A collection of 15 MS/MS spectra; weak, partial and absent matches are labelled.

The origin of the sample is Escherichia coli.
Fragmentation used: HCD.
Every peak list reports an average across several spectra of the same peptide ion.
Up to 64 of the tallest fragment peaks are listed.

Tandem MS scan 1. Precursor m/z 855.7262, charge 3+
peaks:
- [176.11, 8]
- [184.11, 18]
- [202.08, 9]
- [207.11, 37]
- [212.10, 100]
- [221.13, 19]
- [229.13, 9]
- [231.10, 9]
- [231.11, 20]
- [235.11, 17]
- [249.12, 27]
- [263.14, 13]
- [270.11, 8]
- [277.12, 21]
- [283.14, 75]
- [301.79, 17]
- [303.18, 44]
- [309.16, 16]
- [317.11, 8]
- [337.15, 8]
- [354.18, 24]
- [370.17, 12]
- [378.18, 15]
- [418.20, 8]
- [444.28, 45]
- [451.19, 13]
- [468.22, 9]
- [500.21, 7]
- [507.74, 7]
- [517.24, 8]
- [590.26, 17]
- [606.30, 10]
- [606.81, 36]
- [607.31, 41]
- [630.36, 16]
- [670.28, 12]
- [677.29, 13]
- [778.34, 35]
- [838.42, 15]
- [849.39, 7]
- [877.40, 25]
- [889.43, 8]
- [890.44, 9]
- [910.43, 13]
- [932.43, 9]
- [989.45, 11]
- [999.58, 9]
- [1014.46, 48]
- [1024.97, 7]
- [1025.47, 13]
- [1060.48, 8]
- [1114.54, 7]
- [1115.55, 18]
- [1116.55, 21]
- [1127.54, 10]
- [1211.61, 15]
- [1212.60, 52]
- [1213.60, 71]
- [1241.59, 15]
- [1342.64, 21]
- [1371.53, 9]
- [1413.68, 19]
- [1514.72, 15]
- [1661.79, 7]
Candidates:
  FSPNAANSDFTATNIHVTSHGTEF (secure, 99%)
Elemental formula: C112H161N31O39
Source protein: UDP-N-acetylmuramoyl-tripeptide--D-alanyl-D-alanine ligase (murF, P11880)
Annotation: 283.14: internal PNA; 1014.46: y9; 207.11: a2; 778.34: y7; 877.40: y8; 354.18: internal PNAA; 277.12: y2-H2O; 1342.64: y12; 1413.68: y13; 235.11: b2; 590.26: y5; 1514.72: y14; 1241.59: y11; 677.29: y6; 1025.47: y19++ isotope; 370.17: internal SPNA; 989.45: y18++; 1127.54: y10; 468.22: internal PNAAN; 932.43: y17++; 1060.48: y20++; 317.11: internal NSD; 517.24: b5; 1661.79: y15; 500.21: b5-NH3; 1024.97: y19++; 507.74: y9++

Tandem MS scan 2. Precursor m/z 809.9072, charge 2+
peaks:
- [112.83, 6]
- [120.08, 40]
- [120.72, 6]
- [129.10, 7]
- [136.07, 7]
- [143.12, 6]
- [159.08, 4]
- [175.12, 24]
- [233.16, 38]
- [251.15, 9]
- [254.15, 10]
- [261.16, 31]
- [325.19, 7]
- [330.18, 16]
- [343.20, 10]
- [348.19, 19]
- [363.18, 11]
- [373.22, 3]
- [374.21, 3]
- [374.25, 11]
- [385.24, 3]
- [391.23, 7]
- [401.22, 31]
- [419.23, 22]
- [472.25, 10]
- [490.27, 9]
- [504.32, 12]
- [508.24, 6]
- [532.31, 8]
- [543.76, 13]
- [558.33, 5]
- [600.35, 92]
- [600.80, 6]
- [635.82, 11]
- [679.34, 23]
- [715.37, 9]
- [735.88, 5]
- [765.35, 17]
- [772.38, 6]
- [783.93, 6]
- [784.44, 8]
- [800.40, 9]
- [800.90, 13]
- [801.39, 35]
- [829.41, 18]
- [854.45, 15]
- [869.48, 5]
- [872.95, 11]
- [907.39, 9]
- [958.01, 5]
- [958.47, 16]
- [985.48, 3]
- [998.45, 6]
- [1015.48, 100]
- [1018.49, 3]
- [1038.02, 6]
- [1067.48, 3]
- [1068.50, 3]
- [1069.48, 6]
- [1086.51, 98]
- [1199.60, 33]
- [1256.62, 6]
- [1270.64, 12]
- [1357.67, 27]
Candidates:
  FLSALAGEN[Deamidated]DPEAKR (secure, 99%)
Elemental formula: C70H111N19O25
Source protein: GMP synthase [glutamine-hydrolyzing] (guaA, P04079)
Annotation: 600.35: y5; 120.08: immonium F; 233.16: a2; 801.39: prec-NH3++; 261.16: b2; 401.22: b4-H2O; 175.12: y1; 419.23: b4; 348.19: b3; 330.18: b3-H2O; 800.90: prec-H2O++; 504.32: a5; 374.25: y3; 343.20: internal SALA; 715.37: y6; 532.31: b5; 391.23: a4; 1069.48: y10-H2O; 998.45: y9-H2O; 385.24: internal LSAL

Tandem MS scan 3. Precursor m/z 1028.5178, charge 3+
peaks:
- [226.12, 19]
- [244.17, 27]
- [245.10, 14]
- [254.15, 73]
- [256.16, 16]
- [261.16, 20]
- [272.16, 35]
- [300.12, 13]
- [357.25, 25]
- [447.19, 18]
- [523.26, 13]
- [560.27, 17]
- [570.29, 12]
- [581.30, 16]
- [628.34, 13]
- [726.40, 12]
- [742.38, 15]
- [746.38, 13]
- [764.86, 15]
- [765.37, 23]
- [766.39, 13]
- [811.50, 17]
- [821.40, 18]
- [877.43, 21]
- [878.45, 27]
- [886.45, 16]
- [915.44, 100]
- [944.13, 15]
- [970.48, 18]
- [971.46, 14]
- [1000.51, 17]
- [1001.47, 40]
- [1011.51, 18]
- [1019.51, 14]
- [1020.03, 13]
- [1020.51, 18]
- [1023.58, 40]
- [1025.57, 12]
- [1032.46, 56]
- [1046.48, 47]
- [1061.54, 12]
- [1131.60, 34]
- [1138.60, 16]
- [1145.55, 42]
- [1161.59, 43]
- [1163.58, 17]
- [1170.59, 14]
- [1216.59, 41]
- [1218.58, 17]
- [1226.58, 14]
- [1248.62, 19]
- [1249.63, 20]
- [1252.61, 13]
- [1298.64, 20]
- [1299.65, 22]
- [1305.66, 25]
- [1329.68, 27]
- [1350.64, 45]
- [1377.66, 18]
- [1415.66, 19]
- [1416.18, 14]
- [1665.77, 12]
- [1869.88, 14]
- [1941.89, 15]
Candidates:
  EVRDLLC[Carbamidomethyl]DPQTSGGLLLAVMPEAENEVK (probable, 90%)
Elemental formula: C131H219N35O46S2
Source protein: Selenide, water dikinase (selD, P16456)
Annotation: 915.44: y8; 1046.48: y9; 1145.55: y10; 1216.59: y11; 1001.47: b8; 1329.68: y12; 765.37: b14++ isotope; 821.40: b15++; 886.45: b7; 764.86: b14++; 1226.58: b10

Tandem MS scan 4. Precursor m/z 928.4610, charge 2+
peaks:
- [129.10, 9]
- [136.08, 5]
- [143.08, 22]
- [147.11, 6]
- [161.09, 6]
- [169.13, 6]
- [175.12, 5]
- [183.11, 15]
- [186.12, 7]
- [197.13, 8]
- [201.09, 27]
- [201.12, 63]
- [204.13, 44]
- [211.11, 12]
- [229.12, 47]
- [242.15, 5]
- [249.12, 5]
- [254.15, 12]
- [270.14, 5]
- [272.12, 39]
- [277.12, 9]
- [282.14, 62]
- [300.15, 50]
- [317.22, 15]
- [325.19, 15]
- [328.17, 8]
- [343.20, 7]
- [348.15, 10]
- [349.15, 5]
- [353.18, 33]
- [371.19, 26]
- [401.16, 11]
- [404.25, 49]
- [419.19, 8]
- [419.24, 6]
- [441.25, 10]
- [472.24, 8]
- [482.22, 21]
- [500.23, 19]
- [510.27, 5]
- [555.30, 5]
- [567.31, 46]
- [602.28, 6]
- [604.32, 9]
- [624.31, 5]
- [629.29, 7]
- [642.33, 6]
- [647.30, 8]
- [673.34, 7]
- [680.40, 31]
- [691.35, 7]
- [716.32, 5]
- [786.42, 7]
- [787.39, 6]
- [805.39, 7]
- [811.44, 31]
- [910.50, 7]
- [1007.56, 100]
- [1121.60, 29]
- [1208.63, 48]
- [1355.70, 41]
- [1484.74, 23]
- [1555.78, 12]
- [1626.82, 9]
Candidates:
  EVAAEFSN[Deamidated]PVMLYSIGK (secure, 99%)
Elemental formula: C84H130N18O27S
Source protein: Sulfate adenylyltransferase subunit 2 (cysD, P21156)
Annotation: 1007.56: y9; 201.12: a2; 282.14: b3-H2O; 300.15: b3; 404.25: y4; 229.12: b2; 567.31: y5; 204.13: y2; 272.12: internal AAE; 353.18: b4-H2O; 680.40: y6; 811.44: y7; 201.09: internal AE; 371.19: b4; 143.08: internal AA; 482.22: b5-H2O; 500.23: b5; 317.22: y3; 211.11: b2-H2O; 348.15: internal AEF; 441.25: internal PVML; 129.10: y1-H2O; 277.12: internal EF; 604.32: internal PVMLY; 197.13: internal PV; 647.30: b6; 419.19: internal AAEF; 472.24: a5; 328.17: internal PVM; 691.35: internal PVMLYS; 186.12: y2-H2O; 343.20: a4; 910.50: y8; 629.29: b6-H2O; 147.11: y1; 169.13: internal PV-CO; 242.15: internal VAA; 136.08: immonium Y; 349.15: internal AEF isotope; 249.12: internal EF-CO; 716.32: b7-H2O

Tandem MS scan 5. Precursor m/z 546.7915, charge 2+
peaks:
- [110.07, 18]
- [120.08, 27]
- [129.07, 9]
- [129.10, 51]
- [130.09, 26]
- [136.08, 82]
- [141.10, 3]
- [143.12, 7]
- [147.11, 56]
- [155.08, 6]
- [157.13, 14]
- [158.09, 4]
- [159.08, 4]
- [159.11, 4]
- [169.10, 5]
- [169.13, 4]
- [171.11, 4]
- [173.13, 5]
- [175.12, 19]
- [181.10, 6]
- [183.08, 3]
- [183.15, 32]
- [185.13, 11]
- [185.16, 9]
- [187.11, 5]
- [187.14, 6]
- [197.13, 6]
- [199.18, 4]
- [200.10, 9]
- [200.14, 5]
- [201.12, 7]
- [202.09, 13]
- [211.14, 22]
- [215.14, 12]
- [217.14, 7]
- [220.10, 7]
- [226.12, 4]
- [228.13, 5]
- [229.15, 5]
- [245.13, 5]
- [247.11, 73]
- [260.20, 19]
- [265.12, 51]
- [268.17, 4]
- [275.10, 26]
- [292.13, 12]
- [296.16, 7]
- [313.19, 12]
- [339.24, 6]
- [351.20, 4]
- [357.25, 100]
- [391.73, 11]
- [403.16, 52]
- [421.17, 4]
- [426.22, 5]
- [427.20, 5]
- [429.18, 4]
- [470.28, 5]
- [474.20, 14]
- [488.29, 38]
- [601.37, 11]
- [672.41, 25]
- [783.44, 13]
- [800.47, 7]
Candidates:
  EYQAIMPLK (secure, 99%)
Elemental formula: C50H81N11O14S
Source protein: DNA topoisomerase 4 subunit B (parE, P20083)
Annotation: 357.25: y3; 136.08: immonium Y; 147.11: y1; 403.16: b3-H2O; 265.12: a2; 129.10: y1-H2O; 488.29: y4; 183.15: internal PL-CO; 275.10: b2-H2O; 130.09: y1-NH3; 672.41: y6; 211.14: internal PL; 260.20: y2; 157.13: internal AI-CO; 474.20: b4-H2O; 783.44: y7-NH3; 292.13: internal YQ; 313.19: internal QAI; 185.13: internal AI; 601.37: y5; 200.10: internal QA; 800.47: y7; 217.14: internal IM-CO; 339.24: y3-H2O; 470.28: y4-H2O; 245.13: internal IM; 421.17: b3

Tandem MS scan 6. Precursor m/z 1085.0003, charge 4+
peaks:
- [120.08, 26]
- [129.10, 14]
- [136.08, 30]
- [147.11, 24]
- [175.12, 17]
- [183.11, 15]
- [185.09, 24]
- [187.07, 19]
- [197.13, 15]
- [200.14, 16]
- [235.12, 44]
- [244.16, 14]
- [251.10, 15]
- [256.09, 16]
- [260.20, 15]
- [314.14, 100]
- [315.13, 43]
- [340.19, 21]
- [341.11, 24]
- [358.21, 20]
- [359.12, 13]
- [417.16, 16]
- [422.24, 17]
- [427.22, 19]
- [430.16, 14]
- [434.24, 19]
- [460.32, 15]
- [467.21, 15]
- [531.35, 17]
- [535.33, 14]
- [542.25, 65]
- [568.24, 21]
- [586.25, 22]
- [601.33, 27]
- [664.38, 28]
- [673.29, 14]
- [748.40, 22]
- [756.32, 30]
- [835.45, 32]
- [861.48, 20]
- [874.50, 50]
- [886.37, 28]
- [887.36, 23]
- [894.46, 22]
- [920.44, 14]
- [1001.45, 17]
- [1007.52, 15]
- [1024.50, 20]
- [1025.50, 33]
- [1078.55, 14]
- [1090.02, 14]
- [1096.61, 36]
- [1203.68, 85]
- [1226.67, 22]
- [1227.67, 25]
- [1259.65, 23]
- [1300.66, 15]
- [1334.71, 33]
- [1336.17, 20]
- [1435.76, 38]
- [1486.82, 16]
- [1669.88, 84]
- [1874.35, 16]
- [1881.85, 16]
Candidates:
  FDGNTDHVPPGLSAEELESYNDYDNANLYN[Deamidated]DHVVASLIK (probable, 90%)
Elemental formula: C190H278N48O69
Annotation: 1096.61: y10; 136.08: immonium Y; 886.37: b8; 120.08: immonium F; 147.11: y1; 1259.65: y11; 887.36: b8 isotope; 1024.50: y18-NH3++; 531.35: y5; 1486.82: y13; 260.20: y2; 460.32: y4; 129.10: y1-H2O; 1090.02: y19++

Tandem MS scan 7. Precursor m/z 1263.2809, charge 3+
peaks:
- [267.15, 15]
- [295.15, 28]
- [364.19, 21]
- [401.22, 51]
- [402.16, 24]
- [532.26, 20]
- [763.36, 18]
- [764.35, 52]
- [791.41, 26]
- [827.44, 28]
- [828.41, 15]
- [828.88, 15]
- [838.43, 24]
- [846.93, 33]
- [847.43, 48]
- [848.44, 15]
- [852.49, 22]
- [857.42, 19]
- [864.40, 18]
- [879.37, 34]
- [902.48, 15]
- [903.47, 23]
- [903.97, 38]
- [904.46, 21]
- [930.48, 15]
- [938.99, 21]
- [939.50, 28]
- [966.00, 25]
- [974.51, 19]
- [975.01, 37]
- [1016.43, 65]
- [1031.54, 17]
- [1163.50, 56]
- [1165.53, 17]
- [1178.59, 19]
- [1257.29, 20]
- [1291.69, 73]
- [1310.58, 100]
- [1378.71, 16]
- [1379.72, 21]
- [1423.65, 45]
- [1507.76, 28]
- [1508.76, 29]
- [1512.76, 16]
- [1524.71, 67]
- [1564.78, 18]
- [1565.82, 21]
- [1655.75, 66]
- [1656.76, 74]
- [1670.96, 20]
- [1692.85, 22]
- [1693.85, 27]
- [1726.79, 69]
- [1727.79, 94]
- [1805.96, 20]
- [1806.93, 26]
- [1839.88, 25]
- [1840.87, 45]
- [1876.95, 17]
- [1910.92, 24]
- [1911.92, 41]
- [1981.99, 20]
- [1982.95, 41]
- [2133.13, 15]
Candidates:
  FFIN[Deamidated]GIRDNTISEGQIAALAMTIFFHDMTMPER (probable, 85%)
  FFINGIRDN[Deamidated]TISEGQIAALAMTIFFHDMTMPER (outside chance, 10%)
The site of the modification is ambiguous.
Elemental formula: C169H259N43O50S3
Source protein: Thymidine phosphorylase (deoA, P07650)
Annotation (top candidate): 1310.58: y10; 1727.79: y14 isotope; 1656.76: y13 isotope; 1726.79: y14; 1524.71: y12; 1655.75: y13; 1016.43: y8; 1163.50: y9; 764.35: y6; 401.22: y3; 847.43: b15++; 1423.65: y11; 1840.87: y15 isotope; 1911.92: y16 isotope; 903.97: b16++; 975.01: b18++; 879.37: y7; 1508.76: b13; 295.15: b2; 939.50: b17++; 1693.85: b15; 1806.93: b16; 966.00: b18-H2O++; 1839.88: y15; 1910.92: y16; 838.43: b15-H2O++; 402.16: internal SEGQ; 1379.72: b12; 904.46: b16++ isotope; 1565.82: b14; 1257.29: prec-H2O+++; 1981.99: y17; 532.26: y4; 1031.54: b19++; 1512.76: b27++; 2133.13: b20; 930.48: b17-H2O++; 267.15: a2

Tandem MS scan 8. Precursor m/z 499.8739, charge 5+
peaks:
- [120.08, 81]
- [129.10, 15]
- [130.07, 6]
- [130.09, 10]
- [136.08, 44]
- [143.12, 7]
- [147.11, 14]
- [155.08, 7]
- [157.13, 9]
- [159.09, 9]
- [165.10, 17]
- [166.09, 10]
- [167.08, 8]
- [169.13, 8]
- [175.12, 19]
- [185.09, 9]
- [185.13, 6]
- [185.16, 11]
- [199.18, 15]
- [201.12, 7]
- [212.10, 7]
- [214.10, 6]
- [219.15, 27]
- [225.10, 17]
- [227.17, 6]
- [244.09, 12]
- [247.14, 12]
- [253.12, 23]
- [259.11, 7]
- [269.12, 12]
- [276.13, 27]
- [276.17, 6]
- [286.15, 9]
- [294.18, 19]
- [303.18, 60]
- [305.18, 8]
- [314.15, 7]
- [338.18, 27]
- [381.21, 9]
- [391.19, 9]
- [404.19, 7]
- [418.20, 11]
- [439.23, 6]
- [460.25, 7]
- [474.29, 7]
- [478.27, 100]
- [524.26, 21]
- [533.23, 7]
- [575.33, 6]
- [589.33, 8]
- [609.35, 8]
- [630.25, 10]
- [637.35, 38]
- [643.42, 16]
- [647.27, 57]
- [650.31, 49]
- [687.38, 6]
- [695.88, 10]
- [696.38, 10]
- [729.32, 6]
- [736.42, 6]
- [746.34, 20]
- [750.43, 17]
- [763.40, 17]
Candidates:
  FQQAGHKPVALVGGATGLIGDPSFK (probable, 90%)
Elemental formula: C114H179N31O32
Source protein: Tyrosine--tRNA ligase (tyrS, P0AGJ9)
Annotation: 478.27: y4; 120.08: immonium F; 650.31: y6; 276.13: b2; 294.18: y2; 763.40: y7; 129.10: y1-H2O; 147.11: y1; 696.38: b14++ isotope; 130.09: y1-NH3; 695.88: b14++; 381.21: y3; 589.33: b11++; 404.19: b3; 259.11: b2-NH3; 460.25: y4-H2O; 276.17: y2-H2O

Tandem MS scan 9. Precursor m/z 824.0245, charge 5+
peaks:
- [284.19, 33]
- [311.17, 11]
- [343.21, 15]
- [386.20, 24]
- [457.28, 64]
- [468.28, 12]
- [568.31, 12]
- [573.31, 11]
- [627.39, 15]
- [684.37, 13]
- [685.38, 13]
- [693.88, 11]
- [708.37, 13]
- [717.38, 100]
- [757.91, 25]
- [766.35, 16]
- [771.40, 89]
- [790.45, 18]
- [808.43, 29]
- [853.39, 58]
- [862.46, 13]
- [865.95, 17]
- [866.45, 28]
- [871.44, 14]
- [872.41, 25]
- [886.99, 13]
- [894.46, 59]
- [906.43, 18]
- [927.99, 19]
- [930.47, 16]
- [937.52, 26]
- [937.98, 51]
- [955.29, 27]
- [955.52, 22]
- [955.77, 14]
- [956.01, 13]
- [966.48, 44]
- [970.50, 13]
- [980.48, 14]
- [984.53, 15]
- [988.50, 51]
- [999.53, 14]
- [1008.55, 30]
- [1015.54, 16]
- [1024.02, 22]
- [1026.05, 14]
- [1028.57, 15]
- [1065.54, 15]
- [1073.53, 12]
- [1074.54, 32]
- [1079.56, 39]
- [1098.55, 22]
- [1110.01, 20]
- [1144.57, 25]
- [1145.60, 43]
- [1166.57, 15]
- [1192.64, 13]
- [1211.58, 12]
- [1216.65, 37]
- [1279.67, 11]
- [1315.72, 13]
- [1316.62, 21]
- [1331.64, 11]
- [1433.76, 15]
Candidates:
  FMAQ[Deamidated]MLTHIAGDKPVTILTATSGDTGAAVAHAFYGLPNVK (probable, 90%)
Elemental formula: C185H291N47O55S2
Source protein: Threonine synthase (thrC, P00934)
Annotation: 457.28: y4; 894.46: y18++; 937.98: y19++; 988.50: y20++; 1216.65: y11; 1008.55: y9; 808.43: y16++; 866.45: y17++ isotope; 937.52: y8; 757.91: y15++; 1024.02: y21++; 790.45: y7; 865.95: y17++; 627.39: y6; 1065.54: y22-H2O++; 1315.72: y12; 693.88: y13++; 311.17: internal PNV; 573.31: y10++

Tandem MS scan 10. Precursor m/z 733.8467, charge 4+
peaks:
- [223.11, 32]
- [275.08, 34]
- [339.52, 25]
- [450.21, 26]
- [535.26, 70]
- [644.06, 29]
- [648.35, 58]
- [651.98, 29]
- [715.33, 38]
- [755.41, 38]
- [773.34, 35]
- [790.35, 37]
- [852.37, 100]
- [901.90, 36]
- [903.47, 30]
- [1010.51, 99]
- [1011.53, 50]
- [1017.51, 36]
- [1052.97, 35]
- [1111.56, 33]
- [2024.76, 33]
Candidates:
  EWAQAGFLNIVGGC[Carbamidomethyl]C[Carbamidomethyl]GTTPQHIAAMSR (probable, 90%)
Elemental formula: C125H194N38O38S3
Source protein: Methionine synthase (metH, P13009)
Annotation: 852.37: y16++; 1010.51: y9; 535.26: y5; 648.35: y6; 1011.53: y9 isotope; 715.33: y13++; 790.35: b7; 901.90: y17++; 1017.51: b9; 773.34: b7-NH3; 275.08: internal GGC[Carbamidomethyl]; 1111.56: y10; 903.47: b8

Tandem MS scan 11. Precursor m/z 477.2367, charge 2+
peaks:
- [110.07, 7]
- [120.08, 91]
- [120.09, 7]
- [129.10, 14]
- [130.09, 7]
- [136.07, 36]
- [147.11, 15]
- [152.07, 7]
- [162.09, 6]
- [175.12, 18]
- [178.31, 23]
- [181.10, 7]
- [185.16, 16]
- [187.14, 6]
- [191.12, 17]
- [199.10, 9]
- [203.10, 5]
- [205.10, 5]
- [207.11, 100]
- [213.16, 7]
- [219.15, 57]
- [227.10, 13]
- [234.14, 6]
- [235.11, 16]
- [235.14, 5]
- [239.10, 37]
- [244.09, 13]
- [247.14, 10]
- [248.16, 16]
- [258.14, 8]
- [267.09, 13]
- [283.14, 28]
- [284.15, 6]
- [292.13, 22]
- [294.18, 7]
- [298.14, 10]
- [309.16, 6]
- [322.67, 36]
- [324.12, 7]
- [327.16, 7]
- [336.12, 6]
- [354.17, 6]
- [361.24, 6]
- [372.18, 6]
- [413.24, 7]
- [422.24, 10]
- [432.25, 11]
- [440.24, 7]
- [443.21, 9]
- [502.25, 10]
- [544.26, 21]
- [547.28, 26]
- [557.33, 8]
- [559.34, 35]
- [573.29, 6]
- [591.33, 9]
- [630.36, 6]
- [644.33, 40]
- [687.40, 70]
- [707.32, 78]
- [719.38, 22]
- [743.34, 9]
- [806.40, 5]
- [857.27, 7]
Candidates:
  FVYTMHR (secure, 99%)
Elemental formula: C44H64N12O10S
Source protein: Energy-dependent translational throttle protein EttA (ettA, P0A9W3)
Annotation: 120.08: immonium F; 707.32: y5; 219.15: a2; 136.07: immonium Y; 544.26: y4; 175.12: y1; 247.14: b2; 443.21: y3; 110.07: immonium H; 354.17: y5++

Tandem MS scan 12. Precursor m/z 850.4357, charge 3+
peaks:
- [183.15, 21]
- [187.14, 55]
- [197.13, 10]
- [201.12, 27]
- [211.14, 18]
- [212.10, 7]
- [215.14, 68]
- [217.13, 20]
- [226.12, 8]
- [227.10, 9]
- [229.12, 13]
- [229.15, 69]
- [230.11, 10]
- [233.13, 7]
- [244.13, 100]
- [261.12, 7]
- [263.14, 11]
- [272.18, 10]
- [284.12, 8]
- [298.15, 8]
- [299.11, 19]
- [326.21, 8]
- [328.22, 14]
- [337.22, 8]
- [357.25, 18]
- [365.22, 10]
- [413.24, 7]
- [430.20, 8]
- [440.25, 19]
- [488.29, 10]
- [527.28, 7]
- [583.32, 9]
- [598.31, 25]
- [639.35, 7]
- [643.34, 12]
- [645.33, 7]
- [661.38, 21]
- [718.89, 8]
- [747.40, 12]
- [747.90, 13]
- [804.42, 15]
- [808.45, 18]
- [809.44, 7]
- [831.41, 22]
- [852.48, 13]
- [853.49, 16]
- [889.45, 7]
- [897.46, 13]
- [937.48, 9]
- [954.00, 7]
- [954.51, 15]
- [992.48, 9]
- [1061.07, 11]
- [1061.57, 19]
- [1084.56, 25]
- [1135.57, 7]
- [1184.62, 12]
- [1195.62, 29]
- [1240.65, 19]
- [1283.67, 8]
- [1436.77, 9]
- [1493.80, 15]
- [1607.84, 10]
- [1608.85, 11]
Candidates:
  GAMEELRLAGVGVMENQYLMPLK (uncertain, 60%)
Annotation: 357.25: y3; 954.51: b9-NH3; 747.40: y6-NH3; 1184.62: b12; 488.29: y4; 1283.67: b13; 1135.57: y9

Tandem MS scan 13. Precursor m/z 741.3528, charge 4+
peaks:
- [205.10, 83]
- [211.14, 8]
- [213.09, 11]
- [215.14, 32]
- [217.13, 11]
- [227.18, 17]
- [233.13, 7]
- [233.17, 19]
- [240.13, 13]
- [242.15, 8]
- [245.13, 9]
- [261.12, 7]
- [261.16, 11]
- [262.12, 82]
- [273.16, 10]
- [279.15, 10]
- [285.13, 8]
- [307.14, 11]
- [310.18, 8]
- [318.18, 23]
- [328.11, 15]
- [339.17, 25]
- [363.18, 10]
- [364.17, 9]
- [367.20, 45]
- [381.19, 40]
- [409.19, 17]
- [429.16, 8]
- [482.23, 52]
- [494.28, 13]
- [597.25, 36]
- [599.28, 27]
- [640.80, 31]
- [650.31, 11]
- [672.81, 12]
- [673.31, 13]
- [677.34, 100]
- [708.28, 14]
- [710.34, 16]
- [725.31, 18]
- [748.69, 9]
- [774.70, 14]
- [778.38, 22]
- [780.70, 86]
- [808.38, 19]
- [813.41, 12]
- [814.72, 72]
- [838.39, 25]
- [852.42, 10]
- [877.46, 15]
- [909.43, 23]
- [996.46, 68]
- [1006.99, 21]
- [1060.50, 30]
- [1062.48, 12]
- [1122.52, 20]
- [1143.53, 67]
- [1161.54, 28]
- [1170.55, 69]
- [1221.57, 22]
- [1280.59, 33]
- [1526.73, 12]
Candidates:
  GFGFITPDDGSKDVFVHFSAIQN[Deamidated]DGYK (secure, 99%)
Elemental formula: C136H192N32O43
Source protein: Cold shock protein CspA (cspA, P0A9X9)
Annotation: 780.70: y21+++; 205.10: b2; 262.12: b3; 1170.55: y21++; 996.46: y9; 1143.53: y10; 482.23: y4; 367.20: y3; 381.19: a4; 597.25: y5; 1280.59: y11; 215.14: internal IT; 640.80: y11++; 1161.54: y21-H2O++; 838.39: y7; 909.43: y8; 318.18: internal GFI; 1006.99: y18++; 233.17: internal FI-CO; 725.31: y6; 409.19: b4; 328.11: internal PDD; 708.28: y6-NH3; 1526.73: y13; 813.41: y14++; 213.09: internal PD; 261.16: internal FI; 273.16: internal GSK; 285.13: internal HF; 310.18: y2; 429.16: internal TPDD; 242.15: internal IQ

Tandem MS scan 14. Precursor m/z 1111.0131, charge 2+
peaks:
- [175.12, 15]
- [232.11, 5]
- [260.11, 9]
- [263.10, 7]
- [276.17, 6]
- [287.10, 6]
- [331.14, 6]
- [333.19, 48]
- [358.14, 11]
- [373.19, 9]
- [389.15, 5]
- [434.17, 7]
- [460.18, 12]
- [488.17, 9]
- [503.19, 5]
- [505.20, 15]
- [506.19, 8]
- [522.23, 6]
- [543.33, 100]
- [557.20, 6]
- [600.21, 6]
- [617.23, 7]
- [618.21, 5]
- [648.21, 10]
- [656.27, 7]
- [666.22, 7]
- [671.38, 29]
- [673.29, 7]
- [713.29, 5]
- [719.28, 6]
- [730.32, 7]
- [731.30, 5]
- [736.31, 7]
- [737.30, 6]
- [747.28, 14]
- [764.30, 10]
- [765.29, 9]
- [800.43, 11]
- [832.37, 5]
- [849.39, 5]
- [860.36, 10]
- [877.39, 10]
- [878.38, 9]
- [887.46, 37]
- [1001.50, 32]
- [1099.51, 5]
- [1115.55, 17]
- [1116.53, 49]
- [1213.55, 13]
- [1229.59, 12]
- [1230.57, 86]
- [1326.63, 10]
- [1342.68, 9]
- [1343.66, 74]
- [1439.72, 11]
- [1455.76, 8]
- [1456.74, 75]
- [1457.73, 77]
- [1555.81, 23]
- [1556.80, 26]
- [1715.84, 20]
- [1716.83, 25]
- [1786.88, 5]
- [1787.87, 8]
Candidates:
  FDGN[Deamidated]AC[Carbamidomethyl]VLLNN[Deamidated]NSEQPIGTR (favoured, 65%)
  FDGN[Deamidated]AC[Carbamidomethyl]VLLN[Deamidated]NNSEQPIGTR (outside chance, 25%)
  FDGN[Deamidated]AC[Carbamidomethyl]VLLNNN[Deamidated]SEQPIGTR (outside chance, 10%)
The site of the modification is ambiguous.
Source protein: Large ribosomal subunit protein uL14 (rplN, P0ADY3)
Annotation (top candidate): 543.33: y5; 1230.57: y11; 1457.73: y13 isotope; 1456.74: y13; 1343.66: y12; 1116.53: y10; 333.19: y3; 887.46: y8; 1001.50: y9; 671.38: y6; 1556.80: y14 isotope; 1716.83: y15 isotope; 1555.81: y14; 1715.84: y15; 175.12: y1; 747.28: b7-H2O; 1213.55: y11-NH3; 1439.72: y13-NH3; 800.43: y7; 648.21: b6-H2O; 1326.63: y12-NH3; 860.36: b8-H2O; 765.29: b7; 488.17: b5-H2O; 260.11: internal C[Carbamidomethyl]V; 373.19: internal C[Carbamidomethyl]VL; 878.38: b8; 1787.87: y16 isotope; 666.22: b6; 263.10: b2; 331.14: internal AC[Carbamidomethyl]V; 276.17: y2; 737.30: a7; 1786.88: y16; 1099.51: y10-NH3; 232.11: internal C[Carbamidomethyl]V-CO

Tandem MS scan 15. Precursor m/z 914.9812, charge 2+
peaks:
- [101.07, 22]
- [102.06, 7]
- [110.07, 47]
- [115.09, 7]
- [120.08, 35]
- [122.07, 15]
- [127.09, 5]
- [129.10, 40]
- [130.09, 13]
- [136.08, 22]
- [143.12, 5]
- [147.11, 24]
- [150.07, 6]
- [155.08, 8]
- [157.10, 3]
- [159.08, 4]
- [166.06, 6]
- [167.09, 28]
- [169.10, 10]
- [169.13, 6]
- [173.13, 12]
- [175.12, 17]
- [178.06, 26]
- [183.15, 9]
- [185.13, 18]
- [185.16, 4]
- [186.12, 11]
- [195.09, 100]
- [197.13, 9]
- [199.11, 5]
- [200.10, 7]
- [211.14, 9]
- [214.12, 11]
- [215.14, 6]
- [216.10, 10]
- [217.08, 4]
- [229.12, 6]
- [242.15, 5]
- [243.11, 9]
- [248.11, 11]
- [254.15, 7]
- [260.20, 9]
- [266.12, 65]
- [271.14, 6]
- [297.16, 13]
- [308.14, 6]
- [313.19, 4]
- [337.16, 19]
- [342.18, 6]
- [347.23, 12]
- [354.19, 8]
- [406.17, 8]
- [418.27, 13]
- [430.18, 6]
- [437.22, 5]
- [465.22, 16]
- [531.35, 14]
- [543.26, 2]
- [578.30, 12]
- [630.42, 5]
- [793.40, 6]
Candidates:
  GHAAQLSQYN[Deamidated]QVLASLK (secure, 99%)
Elemental formula: C80H129N23O26
Source protein: Chromosome partition protein MukB (mukB, P22523)
Annotation: 195.09: b2; 266.12: b3; 110.07: immonium H; 129.10: y1-H2O; 167.09: a2; 147.11: y1; 136.08: immonium Y; 101.07: immonium Q; 337.16: b4; 185.13: internal LA; 465.22: b5; 531.35: y5; 130.09: y1-NH3; 418.27: y4; 578.30: b6; 347.23: y3; 248.11: b3-H2O; 216.10: internal SQ; 260.20: y2; 200.10: internal AQ; 271.14: internal AAQ; 793.40: b8; 630.42: y6; 437.22: a5; 242.15: internal QL; 313.19: internal AQL; 159.08: internal AS